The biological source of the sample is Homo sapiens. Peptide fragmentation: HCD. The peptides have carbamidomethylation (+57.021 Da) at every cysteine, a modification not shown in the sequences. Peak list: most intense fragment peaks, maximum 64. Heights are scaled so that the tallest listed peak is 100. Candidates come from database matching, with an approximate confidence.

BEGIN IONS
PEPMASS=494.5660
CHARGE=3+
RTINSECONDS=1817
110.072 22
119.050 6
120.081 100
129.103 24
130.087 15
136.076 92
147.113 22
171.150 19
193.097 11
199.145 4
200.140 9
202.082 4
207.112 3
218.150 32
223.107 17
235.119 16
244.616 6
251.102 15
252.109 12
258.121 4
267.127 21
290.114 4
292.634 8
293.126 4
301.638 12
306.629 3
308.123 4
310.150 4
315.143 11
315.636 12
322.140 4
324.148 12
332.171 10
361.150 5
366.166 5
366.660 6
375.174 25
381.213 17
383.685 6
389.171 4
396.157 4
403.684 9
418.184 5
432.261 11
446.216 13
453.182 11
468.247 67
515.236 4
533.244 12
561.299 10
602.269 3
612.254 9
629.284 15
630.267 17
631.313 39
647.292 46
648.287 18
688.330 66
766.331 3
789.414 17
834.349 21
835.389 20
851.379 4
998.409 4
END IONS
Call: PPHNSNFGYSYAK
Est. probability: 99%
Theoretical neutral mass: 1480.6735 Da; Precursor error: +1.8 ppm; Backbone bonds with an ion: 10 of 12; Protein: GDP-L-fucose synthase (GFUS, Q13630); Residues: 135-147; Precursor neutral mass: 1480.676 Da; Order not shown by the fragments: P1-H3
Annotated peaks:
* 110.072 = immonium H
* 120.081 = immonium F
* 129.103 = y1-H2O+
* 130.087 = y1-NH3+
* 136.076 = immonium Y
* 147.113 = y1+
* 200.140 = y2-H2O+
* 202.082 = int. NS
* 218.150 = y2+
* 223.107 = int. YS-CO
* 235.119 = int. PH
* 251.102 = int. YS
* 252.109 = int. HN
* 258.121 = b5-H2O++
* 267.127 = b5++
* 290.114 = int. GYS-H2O
* 308.123 = int. GYS
* 315.143 = b6-H2O++
* 315.636 = b6-NH3++
* 322.140 = int. SYA
* 324.148 = b6++
* 332.171 = b3+
* 381.213 = y3+
* 389.171 = b7-NH3++
* 446.216 = b4+
* 453.182 = int. HNSN
* 468.247 = y4+
* 515.236 = b5-H2O+
* 533.244 = b5+
* 629.284 = b6-H2O+
* 630.267 = b6-NH3+
* 631.313 = y5+
* 647.292 = b6+
* 688.330 = y6+
* 834.349 = b8-NH3+
* 835.389 = y7+
* 851.379 = b8+